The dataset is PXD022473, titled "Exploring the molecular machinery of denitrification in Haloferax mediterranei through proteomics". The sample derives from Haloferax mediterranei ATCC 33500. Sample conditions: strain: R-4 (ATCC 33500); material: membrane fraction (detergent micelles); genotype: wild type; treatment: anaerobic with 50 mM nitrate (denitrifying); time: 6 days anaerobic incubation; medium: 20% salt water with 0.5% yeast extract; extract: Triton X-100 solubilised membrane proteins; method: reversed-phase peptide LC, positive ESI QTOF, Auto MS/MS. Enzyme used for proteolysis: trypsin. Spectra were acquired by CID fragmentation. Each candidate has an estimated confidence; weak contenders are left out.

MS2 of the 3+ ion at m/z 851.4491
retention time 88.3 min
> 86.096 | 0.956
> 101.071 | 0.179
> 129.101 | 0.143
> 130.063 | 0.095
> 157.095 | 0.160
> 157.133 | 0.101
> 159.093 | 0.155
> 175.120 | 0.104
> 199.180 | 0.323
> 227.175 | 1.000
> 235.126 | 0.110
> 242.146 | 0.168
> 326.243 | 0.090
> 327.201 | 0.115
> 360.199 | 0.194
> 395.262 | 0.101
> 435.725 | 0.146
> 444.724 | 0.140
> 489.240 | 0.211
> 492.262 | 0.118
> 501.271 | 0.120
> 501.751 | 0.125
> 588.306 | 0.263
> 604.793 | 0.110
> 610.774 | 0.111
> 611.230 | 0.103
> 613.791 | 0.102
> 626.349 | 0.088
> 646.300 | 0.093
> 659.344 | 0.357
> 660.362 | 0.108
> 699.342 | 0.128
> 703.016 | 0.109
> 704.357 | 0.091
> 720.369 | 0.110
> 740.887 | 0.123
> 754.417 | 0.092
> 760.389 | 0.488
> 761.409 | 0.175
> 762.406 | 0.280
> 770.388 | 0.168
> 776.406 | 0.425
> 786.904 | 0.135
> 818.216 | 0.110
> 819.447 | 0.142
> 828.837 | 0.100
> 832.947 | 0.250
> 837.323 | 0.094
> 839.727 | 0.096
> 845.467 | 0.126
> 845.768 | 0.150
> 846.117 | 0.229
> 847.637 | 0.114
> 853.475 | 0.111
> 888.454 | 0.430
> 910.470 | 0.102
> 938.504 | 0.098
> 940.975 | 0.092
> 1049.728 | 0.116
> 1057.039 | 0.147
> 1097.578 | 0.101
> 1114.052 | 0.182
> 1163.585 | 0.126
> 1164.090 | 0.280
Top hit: ILVNGEQVKPTWDAIQTAVENAR
Match confidence: high
Mods: none | Elemental formula: C112H182N32O36 | Monoisotopic mass: 2551.3395 Da | Error: -5.5 ppm | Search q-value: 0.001 | Protein: DsbA family protein (dsbG, I3R405) | Position in protein: 217-239 | Peptide ends: one end was not made by the enzyme | Order not fixed by the main ion series: G5-E6, K9-D13, N21-A22
What each peak is: {"227.175": "b2", "86.096": "imm L/I", "760.389": "y7", "888.454": "y8", "776.406": "b14(2+)", "659.344": "y6", "199.180": "a2", "1164.090": "y21(2+) isotope", "588.306": "y5", "832.947": "b15(2+)", "489.240": "y4", "360.199": "y3", "1114.052": "y20(2+)", "101.071": "imm Q", "159.093": "imm W", "845.768": "p-NH3(3+)", "1057.039": "y19(2+)", "435.725": "y8-H2O(2+)", "444.724": "y8(2+)", "1163.585": "y21(2+)", "740.887": "b13(2+)", "501.271": "y9(2+)", "492.262": "y9-H2O(2+)", "327.201": "internal LVN", "853.475": "b8", "175.120": "y1", "938.504": "b17-H2O(2+)", "754.417": "b7", "326.243": "b3", "626.349": "b6"}